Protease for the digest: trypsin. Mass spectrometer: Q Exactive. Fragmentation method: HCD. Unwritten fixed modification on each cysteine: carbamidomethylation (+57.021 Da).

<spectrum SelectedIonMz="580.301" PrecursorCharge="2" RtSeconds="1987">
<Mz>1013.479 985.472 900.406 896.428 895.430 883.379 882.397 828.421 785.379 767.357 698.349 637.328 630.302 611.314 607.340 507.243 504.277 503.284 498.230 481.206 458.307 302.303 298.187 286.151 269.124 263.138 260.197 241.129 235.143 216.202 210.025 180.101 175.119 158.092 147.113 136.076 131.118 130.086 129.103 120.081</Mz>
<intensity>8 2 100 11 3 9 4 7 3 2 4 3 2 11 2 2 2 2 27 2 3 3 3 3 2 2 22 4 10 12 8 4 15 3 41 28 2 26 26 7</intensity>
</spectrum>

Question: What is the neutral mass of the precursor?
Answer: M = (m/z − 1.00728) × 2 = 1158.587 Da.

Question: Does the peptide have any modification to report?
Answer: Nope.

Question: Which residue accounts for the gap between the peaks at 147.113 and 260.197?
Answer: The spacing comes out at 113.084. That corresponds to leucine or isoleucine (L/I), residue mass 113.084.

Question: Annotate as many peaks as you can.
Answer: 129.103 = y1-H2O | 130.086 = y1-NH3 | 147.113 = y1 | 260.197 = y2 | 269.124 = b2-NH3 | 286.151 = b2 | 481.206 = b4-NH3 | 498.230 = b4 | 507.243 = b9²⁺ | 611.314 = b5 | 698.349 = b6 | 785.379 = b7 | 882.397 = b8-H2O | 883.379 = b8-NH3 | 900.406 = b8

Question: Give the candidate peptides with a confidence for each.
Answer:
  REPDLSSDIK (very strong, 99%)

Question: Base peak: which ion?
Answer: m/z: 900.406 | Ion: b8 | Description: the first 8 residues (REPDLSSD), charge 1+